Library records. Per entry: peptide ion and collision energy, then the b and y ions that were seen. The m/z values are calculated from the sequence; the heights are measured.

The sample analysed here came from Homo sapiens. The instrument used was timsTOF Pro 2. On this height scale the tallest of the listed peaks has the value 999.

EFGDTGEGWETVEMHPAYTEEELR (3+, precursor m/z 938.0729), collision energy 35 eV
449.167 333 b4
550.214 200 b5
554.269 483 y9++
607.236 466 b6
688.319 450 y11++
736.278 458 b7
752.840 341 y12++
793.300 275 b8
802.375 907 y13++
852.898 608 y14++
853.344 291 b15++
917.420 999 y15++
937.388 508 b17++
939.442 416 y7
979.379 391 b9
1010.459 724 y16++
1038.970 782 y17++
1103.491 400 y18++
1107.532 333 y9
1132.002 366 y19++
1182.526 458 y20++
1198.487 333 b21++
1209.469 425 b11
1240.040 791 y21++
1244.591 83 y10
1268.550 191 y22++

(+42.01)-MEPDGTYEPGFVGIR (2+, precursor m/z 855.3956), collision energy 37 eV
288.203 663 y2
303.101 357 b2
345.224 414 y3
400.154 235 b3
444.293 457 y4
515.181 400 b4
572.202 500 b5
591.361 335 y5
648.383 342 y6
673.250 407 b6
745.436 999 y7
874.478 364 y8
965.356 293 b8
1037.542 400 y9
1138.589 614 y10
1195.611 243 y11
1310.638 207 y12
1407.690 435 y13

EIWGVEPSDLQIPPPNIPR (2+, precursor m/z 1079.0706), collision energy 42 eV
272.172 176 y2
429.213 251 b3
486.235 276 b4
585.303 226 b5
596.352 296 y5
693.404 276 y6
714.346 296 b6
790.457 999 y7
898.430 55 b8
903.541 336 y8
1013.457 336 b9
1031.600 226 y9
1126.542 171 b10
1254.600 181 b11
1367.684 120 b12
1443.795 301 y13
1572.838 50 y14

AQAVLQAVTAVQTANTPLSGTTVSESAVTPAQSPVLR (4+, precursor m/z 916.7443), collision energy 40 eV
271.140 192 b3
370.208 108 b4
434.256 999 y8++
483.293 304 b5
484.324 184 y4
484.780 248 y9++
534.314 256 y10++
569.833 272 y11++
571.356 336 y5
611.351 188 b6
613.349 164 y12++
682.388 547 b7
699.415 276 y6
721.386 352 y14++
770.452 252 y7
770.920 444 y15++
781.457 352 b8
867.505 687 y8
882.504 196 b9
900.479 100 y18++
943.995 40 y19++
953.541 268 b10
968.552 503 y9
1000.537 200 y20++
1049.063 344 y21++
1052.610 120 b11
1067.621 284 y10
1099.587 108 y22++
1138.658 356 y11
1180.668 100 b12
1192.127 272 y24++
1225.690 176 y12
1242.651 216 y25++
1352.753 96 b14
1354.733 148 y13
1441.765 108 y14
1491.791 104 y30++

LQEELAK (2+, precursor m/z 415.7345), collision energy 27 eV
242.150 257 b2
331.234 352 y3
371.193 214 b3
460.277 420 y4
500.235 334 b4
589.319 999 y5
613.319 390 b5
684.356 326 b6
717.378 660 y6

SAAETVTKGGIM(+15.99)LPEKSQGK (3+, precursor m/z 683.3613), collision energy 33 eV
359.156 500 b4
387.211 434 y7++
419.225 410 y4
460.204 475 b5
517.271 999 y9++
547.320 279 y5
559.272 917 b6
581.792 483 b12++
602.324 319 y11++
630.834 614 y12++
676.362 279 y6
686.861 590 b14++
694.882 679 y13++
745.406 426 y14++
773.415 508 y7
794.940 549 y15++
845.436 401 b9
845.464 622 y16++
886.499 90 y8
909.985 418 y17++
922.975 213 b18++
945.504 352 y18++
1015.542 229 b11
1033.535 246 y9
1146.619 197 y10
1162.577 418 b12
1260.662 172 y12
1489.804 295 y14

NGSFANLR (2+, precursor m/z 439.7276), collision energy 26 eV
259.104 100 b3
288.203 184 y2
402.246 543 y3
473.283 769 y4
477.209 184 b5
620.352 999 y5
707.383 505 y6
764.405 475 y7

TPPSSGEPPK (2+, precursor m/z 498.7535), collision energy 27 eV
244.166 126 y2
296.160 111 b3
341.218 208 y3
383.193 82 b4
470.225 55 b5
527.246 65 b6
527.282 58 y5
614.314 130 y6
656.289 114 b7
701.346 141 y7
753.341 64 b8
798.399 999 y8
895.452 144 y9

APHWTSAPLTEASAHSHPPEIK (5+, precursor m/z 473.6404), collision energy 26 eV
292.176 999 y5++
404.222 409 y7++
481.248 653 b9++
492.235 566 b4
508.270 268 y9++
583.345 307 y5
587.304 370 y11++
631.812 527 b12++
680.315 354 b6
702.349 440 y13++
720.404 330 y6
751.352 205 b7
758.891 669 y14++
779.376 291 b15++
807.436 275 y7
848.405 197 b8
886.452 551 y17++
944.495 283 y8

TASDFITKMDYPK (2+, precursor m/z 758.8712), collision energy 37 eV
244.166 342 y2
375.151 196 b4
407.229 265 y3
522.219 334 b5
522.256 383 y4
635.304 179 b6
653.296 245 y5
736.351 224 b7
781.391 163 y6
864.446 49 b8
882.439 999 y7
995.523 396 y8
1110.514 196 b10
1142.591 151 y9
1257.618 228 y10
1273.577 122 b11
1344.650 232 y11